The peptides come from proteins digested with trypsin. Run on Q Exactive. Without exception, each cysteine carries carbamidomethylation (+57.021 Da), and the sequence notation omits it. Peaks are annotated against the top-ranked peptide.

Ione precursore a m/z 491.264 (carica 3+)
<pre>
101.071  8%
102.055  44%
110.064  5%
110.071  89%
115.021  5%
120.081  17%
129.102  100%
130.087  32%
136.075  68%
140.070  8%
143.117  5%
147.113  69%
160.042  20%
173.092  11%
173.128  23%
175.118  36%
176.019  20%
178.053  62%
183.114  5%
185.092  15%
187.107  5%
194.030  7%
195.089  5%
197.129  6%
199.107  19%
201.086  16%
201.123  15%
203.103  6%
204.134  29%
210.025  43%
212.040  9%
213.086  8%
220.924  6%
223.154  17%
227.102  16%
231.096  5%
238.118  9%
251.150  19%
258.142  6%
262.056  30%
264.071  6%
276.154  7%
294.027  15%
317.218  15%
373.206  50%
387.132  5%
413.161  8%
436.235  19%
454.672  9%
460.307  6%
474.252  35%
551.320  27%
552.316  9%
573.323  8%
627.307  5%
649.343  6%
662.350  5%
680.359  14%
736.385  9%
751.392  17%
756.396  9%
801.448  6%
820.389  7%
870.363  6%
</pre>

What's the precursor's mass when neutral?
In daltons, 1470.770, from (m/z − 1.00728) × 3.

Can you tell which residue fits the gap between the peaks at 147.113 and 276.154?
The interval measures 129.041 and matches glutamate (E), residue mass 129.043.

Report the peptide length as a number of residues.
It contains 12 residues.

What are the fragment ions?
{"y1 +K": 147.113, "y2 +E": 276.154, "y3 +P": 373.206, "y3²⁺": 187.107, "y4 +T": 474.252, "y5 +V": 573.323, "b2 +HL": 251.150, "y1-H2O": 129.102, "y1-NH3": 130.087, "y2-H2O": 258.142, "b4-H2O": 460.307, "a2": 223.154, "imm E": 102.055, "imm H": 110.071, "imm Y": 136.075}

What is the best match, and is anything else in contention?
HLKVEEYVTPEK
P(correct): 99%

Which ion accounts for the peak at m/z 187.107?
m/z 187.107 is identified as y3²⁺, representing the last 3 residues (PEK), charge 2+.

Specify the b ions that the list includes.
b2.

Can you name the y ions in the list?
y1, y2, y3, y4 and y5.

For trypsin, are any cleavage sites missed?
It contains 1, located after K3.